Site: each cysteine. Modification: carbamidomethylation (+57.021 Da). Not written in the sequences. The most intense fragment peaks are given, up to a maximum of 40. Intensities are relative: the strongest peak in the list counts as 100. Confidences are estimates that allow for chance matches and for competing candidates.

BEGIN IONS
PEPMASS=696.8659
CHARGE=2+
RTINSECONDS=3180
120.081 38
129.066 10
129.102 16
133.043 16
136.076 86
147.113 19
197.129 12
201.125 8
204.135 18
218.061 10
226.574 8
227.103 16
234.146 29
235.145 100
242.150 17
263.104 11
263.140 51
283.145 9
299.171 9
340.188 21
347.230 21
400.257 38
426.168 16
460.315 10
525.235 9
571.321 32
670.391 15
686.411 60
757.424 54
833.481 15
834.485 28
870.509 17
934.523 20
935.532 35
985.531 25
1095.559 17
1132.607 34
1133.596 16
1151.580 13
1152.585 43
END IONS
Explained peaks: 120.081 -> F immonium, 129.066 -> b2, 129.102 -> y1-H2O, 133.043 -> C(cam) immonium, 147.113 -> y1, 234.146 -> y2, 242.150 -> b3, 299.171 -> b4, 340.188 -> int(PEI), 347.230 -> y3, 460.315 -> y4, 686.411 -> y6, 833.481 -> y7, 934.523 -> y8, 1151.580 -> y10
Best hit: GALGCTFPEILSK (0.99)
Precursor mass error: +3.8 ppm | Share of listed intensity explained: 31% | Bond coverage: 10 of 12 | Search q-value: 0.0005 | Neutral mass: 1391.717 Da

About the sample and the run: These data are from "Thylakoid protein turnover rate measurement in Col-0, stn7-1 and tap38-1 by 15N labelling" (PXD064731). Organism(s): Arabidopsis thaliana. Conditions of this sample: strain: Col-0; genotype: wild type; treatment: 15N metabolic labelling. The protein sample was treated with trypsin for digestion. Mass spectrometer: Orbitrap Exploris 240. Fragmentation method: HCD.